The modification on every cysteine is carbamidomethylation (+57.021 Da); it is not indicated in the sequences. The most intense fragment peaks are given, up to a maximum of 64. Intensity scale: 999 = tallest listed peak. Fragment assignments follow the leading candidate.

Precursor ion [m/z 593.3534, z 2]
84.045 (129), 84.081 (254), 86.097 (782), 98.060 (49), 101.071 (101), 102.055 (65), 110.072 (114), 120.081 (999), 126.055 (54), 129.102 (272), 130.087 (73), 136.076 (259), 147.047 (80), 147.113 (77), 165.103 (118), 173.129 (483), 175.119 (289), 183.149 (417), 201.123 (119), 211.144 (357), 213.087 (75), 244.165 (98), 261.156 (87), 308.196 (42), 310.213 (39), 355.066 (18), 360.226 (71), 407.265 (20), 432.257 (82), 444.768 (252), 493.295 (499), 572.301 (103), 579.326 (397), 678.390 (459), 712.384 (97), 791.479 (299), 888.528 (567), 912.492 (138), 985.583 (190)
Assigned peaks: 86.097: immonium L/I, 120.081: immonium F, 173.129: a2, 175.119: y1, 183.149: internal-PL-CO, 201.123: b2, 211.144: internal-PL, 308.196: internal-PPL, 310.213: internal-PLV, 360.226: internal-LVF, 407.265: internal-VPPL, 432.257: y4, 444.768: y8²⁺, 493.295: y9²⁺, 579.326: y5, 678.390: y6, 791.479: y7, 888.528: y8, 985.583: y9
Plausible peptides:
  TVPPLVFSAVR 0.99
Modifications: none | Elemental formula: C56H92N14O14 | Calculated mass: 1184.6917 Da | Error: +0.4 ppm | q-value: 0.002 | Residues the ladder does not order: T1-V2, S8-V10

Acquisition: Origin (species): Arabidopsis thaliana. Sample details: strain: Col-0; material: roots; treatment: naphthyl acetic acid; dose: 5 µM; time: 3 days after treatment (17 days growth); medium: 0.3x Murashige and Skoog, 1% sucrose, liquid; extract: anti-GFP co-immunoprecipitation of crosslinked microsomes. Protease for the digest: trypsin. Instrument used: Q Exactive.